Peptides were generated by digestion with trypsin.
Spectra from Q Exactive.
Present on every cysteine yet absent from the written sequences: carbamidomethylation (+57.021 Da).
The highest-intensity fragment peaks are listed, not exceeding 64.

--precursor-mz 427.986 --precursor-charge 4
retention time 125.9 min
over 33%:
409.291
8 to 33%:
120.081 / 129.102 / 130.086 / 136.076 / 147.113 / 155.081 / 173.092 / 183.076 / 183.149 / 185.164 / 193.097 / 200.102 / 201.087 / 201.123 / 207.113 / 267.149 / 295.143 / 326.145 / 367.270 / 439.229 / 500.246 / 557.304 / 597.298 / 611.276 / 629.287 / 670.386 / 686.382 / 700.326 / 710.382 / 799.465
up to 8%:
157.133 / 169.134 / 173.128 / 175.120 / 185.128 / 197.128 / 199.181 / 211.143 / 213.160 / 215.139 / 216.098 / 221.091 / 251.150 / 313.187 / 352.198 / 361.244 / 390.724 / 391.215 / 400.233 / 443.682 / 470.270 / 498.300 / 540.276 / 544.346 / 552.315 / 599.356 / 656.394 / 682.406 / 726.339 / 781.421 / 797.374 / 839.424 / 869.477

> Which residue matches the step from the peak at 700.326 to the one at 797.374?
Delta = 97.048; match: proline (P) (residue mass 97.053).

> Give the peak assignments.
| m/z | ion |
|---|---|
| 147.11 | y1 |
| 361.24 | y3 |
| 498.30 | y4 |
| 599.36 | y5 |
| 686.38 | y6 |
| 799.47 | y7 |
| 400.23 | y7^2 |
| 201.09 | b2 |
| 470.27 | b4 |
| 700.33 | b6 |
| 797.37 | b7 |
| 129.10 | y1-H2O |
| 130.09 | y1-NH3 |
| 183.08 | b2-H2O |
| 173.09 | a2 |
| 326.15 | internal-STH |
| 352.20 | internal-THL |
| 439.23 | internal-ISTH |
| 500.25 | internal-LRDD |

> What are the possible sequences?
AELRDDPIISTHLTK [0.99]

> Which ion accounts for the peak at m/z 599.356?
The ion observed at m/z 599.356 is y5. It represents the last 5 residues (THLTK), charge 1+.